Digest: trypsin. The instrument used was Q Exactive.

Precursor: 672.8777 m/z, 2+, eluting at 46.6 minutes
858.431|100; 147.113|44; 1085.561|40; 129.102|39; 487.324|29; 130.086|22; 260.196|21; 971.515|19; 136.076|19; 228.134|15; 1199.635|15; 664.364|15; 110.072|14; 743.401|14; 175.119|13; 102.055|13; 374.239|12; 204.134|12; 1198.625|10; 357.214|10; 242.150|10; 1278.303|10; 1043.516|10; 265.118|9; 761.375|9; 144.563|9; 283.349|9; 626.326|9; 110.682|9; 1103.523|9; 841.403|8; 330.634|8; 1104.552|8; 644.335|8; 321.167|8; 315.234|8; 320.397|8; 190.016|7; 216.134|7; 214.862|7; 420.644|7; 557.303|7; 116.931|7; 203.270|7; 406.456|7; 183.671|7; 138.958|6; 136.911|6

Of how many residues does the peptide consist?
The peptide has 12 residues.

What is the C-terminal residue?
Lysine, symbol K.

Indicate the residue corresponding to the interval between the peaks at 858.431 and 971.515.
The residue matching the gap of 113.084 is leucine or isoleucine (L/I), residue mass 113.084.

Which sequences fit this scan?
- RLAESSVDLNLK (99%)

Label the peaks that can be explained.
102.055 Imm-E, 129.102 y1-H2O, 130.086 y1-NH3, 147.113 y1, 228.134 int(LN), 260.196 y2, 357.214 y3-NH3, 374.239 y3, 487.324 y4, 557.303 b5, 626.326 b6-H2O, 644.335 b6, 664.364 parent-NH3^2, 743.401 b7, 841.403 b8-NH3, 858.431 b8, 971.515 b9, 1085.561 b10

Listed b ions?
b5, b6, b7, b8, b9 and b10.

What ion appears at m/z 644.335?
m/z 644.335 is assigned as b6, that is, the first 6 residues (RLAESS), charge 1+.

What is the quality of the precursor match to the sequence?
The error is 0.0 ppm relative to the theoretical m/z of 672.8777.